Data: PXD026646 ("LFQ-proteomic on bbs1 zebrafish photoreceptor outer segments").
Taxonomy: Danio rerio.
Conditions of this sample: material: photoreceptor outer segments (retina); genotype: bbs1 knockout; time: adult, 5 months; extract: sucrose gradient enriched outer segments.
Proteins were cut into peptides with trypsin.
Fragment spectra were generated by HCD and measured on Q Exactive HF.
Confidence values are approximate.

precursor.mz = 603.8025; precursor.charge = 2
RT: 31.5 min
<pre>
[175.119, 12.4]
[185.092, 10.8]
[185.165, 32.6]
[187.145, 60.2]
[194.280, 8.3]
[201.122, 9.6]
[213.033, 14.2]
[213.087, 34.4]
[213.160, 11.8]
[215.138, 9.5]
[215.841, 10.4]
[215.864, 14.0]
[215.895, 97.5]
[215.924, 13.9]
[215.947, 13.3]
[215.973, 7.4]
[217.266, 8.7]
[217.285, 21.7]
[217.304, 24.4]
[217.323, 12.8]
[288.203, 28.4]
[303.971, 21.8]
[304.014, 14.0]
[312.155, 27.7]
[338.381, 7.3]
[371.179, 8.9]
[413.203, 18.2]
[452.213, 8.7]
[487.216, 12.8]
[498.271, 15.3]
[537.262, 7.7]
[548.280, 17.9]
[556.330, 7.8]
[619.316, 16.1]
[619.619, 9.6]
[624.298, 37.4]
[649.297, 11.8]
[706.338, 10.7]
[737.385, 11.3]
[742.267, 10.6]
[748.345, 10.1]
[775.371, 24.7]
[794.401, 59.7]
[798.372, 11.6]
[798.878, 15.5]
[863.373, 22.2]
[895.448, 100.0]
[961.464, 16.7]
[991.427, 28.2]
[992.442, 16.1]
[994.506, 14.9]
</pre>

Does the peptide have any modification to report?
No, none to report.

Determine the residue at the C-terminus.
Arginine, symbol R.

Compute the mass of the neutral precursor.
The value is 1205.590 Da, the product of (m/z − 1.00728) and 2.

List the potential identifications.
{"DPVTGLSSTSSR": "secure"}

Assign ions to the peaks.
175.119: y1
185.092: a2
213.087: b2
312.155: b3
413.203: b4
452.213: b5-H2O
537.262: y5
624.298: y6
737.385: y7
794.401: y8
895.448: y9
994.506: y10